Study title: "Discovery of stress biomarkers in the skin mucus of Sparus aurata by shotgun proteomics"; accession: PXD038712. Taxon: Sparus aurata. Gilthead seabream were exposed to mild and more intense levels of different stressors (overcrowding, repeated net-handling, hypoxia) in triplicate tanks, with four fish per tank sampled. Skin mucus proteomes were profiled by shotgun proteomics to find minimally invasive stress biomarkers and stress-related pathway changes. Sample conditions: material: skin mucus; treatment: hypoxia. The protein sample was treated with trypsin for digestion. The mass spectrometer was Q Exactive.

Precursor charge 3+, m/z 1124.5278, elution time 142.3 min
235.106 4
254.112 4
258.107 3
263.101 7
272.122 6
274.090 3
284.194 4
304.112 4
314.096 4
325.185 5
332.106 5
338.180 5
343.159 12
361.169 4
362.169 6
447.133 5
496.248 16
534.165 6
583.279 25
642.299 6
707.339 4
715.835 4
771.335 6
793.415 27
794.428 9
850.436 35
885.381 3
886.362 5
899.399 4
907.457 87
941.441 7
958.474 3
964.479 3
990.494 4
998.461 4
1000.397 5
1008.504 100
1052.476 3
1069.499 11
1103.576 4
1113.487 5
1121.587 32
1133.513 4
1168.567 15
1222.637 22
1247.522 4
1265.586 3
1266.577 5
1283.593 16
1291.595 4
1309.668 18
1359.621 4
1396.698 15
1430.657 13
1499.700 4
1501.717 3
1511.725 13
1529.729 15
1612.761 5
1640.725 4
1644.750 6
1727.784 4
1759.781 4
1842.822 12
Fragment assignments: 235.106 (internal SF); 263.101 (internal DF); 284.194 (b3); 304.112 (internal TDS); 314.096 (internal DDT-H2O); 325.185 (internal GGPI); 332.106 (internal DDT); 338.180 (y2); 343.159 (internal LNN(+0.98)); 362.169 (internal VDF); 447.133 (internal DDTD); 496.248 (y4); 583.279 (y5); 642.299 (b12²⁺); 707.339 (b7); 715.835 (b13²⁺); 793.415 (y7); 850.436 (y8); 907.457 (y9); 941.441 (b9); 990.494 (y10-H2O); 1008.504 (y10); 1052.476 (b10-NH3); 1069.499 (b10); 1103.576 (y11-H2O); 1121.587 (y11); 1168.567 (b11); 1222.637 (y12); 1265.586 (b12-H2O); 1266.577 (b12-NH3); 1283.593 (b12); 1309.668 (y13); 1396.698 (y14); 1430.657 (b13); 1511.725 (y15); 1529.729 (b14); 1612.761 (y16); 1644.750 (b15); 1727.784 (y17); 1759.781 (b16); 1842.822 (y18)
Interpretation: GILNN(+0.98)GHSFQVDFVDDTDSSTLTGGPISGTYR (0.80); or GILN(+0.98)NGHSFQVDFVDDTDSSTLTGGPISGTYR (0.15)
From protein: Carbonic anhydrase (cahz, A0A671VMP8)
Organism: Sparus aurata